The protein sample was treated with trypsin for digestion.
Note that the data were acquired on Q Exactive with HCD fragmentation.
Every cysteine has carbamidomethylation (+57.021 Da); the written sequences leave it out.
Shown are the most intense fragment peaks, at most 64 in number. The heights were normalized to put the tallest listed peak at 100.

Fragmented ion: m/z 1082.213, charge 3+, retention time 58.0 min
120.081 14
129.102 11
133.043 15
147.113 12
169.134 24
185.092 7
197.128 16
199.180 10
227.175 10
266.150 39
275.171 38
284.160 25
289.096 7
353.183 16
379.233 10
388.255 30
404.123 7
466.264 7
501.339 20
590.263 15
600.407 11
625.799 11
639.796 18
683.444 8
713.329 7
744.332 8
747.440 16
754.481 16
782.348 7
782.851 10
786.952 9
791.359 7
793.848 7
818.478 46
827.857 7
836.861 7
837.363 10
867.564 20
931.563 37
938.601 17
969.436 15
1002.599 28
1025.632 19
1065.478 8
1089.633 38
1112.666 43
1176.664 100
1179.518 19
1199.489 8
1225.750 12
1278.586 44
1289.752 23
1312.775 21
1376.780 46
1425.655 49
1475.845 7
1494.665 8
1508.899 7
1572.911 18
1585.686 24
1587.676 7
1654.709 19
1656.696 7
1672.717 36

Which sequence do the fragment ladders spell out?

The precursor at m/z 1082.213 with charge 3+ has a neutral mass of 3243.617 Da.

We read the y series from the C-terminus, starting from water plus a proton (19.018):
y1 147.113: +128.095 = K
y? 275.171: +128.058 = tentatively Q, or A + G, order unknown
y? 388.255: +113.084 = L/I
y? 501.339: +113.084 = L/I
y? 600.407: +99.068 = V
y? 747.440: +147.033 = M(+15.99)
y? 818.478: +71.038 = A
y? 931.563: +113.085 = L/I
y? 1002.599: +71.036 = A
y? 1089.633: +87.034 = S
y? 1176.664: +87.031 = S
y? 1289.752: +113.088 = L/I
y? 1376.780: +87.028 = S
y? 1475.845: +99.065 = V
y? 1572.911: +97.066 = P
Whole peptide (MH+) minus the last y ion: 1671.71 = a gap of unknown composition

b ions read from the N-terminal end; the starting point is a proton (1.007):
b2 227.175: +226.168 = a mass that would fit L/I + L/I
b? 744.332: +517.157 = a gap of unknown composition
b? 1065.478: +321.146 = a gap of unknown composition
b? 1179.518: +114.040 = N
b? 1278.586: +99.068 = V
b? 1425.655: +147.069 = F
b? 1585.686: +160.031 = C(+57.02)
b? 1672.717: +87.031 = S

Partial sequence: [226.168 Da][517.157 Da][321.146 Da]NVFCSPVSLSSALAM[+15.9949]VLL[128.058 Da]K. Leu and Ile weigh the same, so both are written L.

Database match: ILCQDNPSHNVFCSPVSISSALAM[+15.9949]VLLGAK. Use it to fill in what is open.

226.168: IL, 226.168 by calculation
517.157: C[+57.0215]QDN, 517.159 by calculation
321.146: PSH, 321.144 by calculation
128.058: GA, 128.059 by calculation
The whole peptide comes to 3243.609 Da, against 3243.617 measured.

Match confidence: 0.99
Peak assignments: F immonium (120.081) | y1-18 (129.102) | C(cam) immonium (133.043) | y1 (147.113) | internal-PV-28 (169.134) | internal-PS (185.092) | internal-PV (197.128) | a2 (199.180) | b2 (227.175) | internal-SPV-18 (266.150) | y3 (275.171) | internal-SPV (284.160) | internal-CQ (289.096) | y4 (388.255) | internal-CQD (404.123) | y5 (501.339) | b10^2 (590.263) | y6 (600.407) | b11^2 (639.796) | y7-64 (683.444) | b12^2 (713.329) | b6 (744.332) | y7 (747.440) | y8-64 (754.481) | y16^2 (786.952) | y8 (818.478) | b14-18^2 (827.857) | b14^2 (836.861) | b14^2 isotope (837.363) | y9-64 (867.564) | y9 (931.563) | y10-64 (938.601) | b17-18^2 (969.436) | y10 (1002.599) | y11-64 (1025.632) | b9 (1065.478) | y11 (1089.633) | y12-64 (1112.666) | y12 (1176.664) | b10 (1179.518) | y13-64 (1225.750) | b11 (1278.586) | y13 (1289.752) | y14-64 (1312.775) | y14 (1376.780) | b12 (1425.655) | y15 (1475.845) | y16-64 (1508.899) | y16 (1572.911) | b13 (1585.686) | b14-18 (1654.709) | b14 (1672.717)